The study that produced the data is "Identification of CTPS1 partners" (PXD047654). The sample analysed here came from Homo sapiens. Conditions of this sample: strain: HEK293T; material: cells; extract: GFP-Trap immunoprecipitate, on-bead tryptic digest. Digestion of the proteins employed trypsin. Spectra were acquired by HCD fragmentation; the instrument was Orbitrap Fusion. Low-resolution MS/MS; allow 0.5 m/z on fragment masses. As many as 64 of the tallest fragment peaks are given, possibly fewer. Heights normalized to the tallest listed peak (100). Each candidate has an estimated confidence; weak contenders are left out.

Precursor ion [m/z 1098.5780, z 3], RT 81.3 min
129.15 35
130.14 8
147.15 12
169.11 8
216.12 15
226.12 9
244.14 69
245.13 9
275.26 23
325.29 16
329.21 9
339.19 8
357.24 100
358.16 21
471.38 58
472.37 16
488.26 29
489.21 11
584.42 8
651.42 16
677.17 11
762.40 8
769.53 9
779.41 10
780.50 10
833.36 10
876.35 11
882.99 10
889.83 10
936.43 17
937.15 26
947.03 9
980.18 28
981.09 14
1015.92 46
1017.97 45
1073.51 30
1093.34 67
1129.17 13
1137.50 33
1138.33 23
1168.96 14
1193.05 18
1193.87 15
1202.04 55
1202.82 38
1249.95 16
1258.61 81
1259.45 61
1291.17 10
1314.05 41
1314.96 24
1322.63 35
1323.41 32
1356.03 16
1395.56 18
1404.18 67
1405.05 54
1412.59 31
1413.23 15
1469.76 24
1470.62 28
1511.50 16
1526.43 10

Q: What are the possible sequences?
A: {"NELMYQLEQDHDLQAILQERELLPVKK": 0.99}

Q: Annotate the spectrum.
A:
ion	m/z
y1	147.15
y2	275.26
y4	471.38
y5	584.42
y11 2+	677.17
y15 2+	889.83
y16 2+	947.03
y17 2+	1015.92
y18 2+	1073.51
y19 2+	1137.50
y20 2+	1202.04
y21 2+	1258.61
y22 2+	1322.63
y23 2+	1404.18
y24 2+	1469.76
y24 3+	980.18
y25 3+	1017.97
b2	244.14
b3	357.24
b4	488.26
b5	651.42
b6	779.41
b22 2+	1356.03
b23 2+	1412.59
y1-H2O	129.15
b2-H2O	226.12
b3-H2O	339.19
b6-NH3	762.40
a2	216.12
a3	329.21
y14 2+ or y21-H2O 3+	833.36
b3 13C	358.16
y4 13C	472.37
b4 13C	489.21

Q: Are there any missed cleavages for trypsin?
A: Number missed: 2, directly after R20 and K26.

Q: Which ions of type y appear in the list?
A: y1, y2, y4, y5, y11, y15, y16, y17, y18, y19, y20, y21, y22, y23, y24 and y25.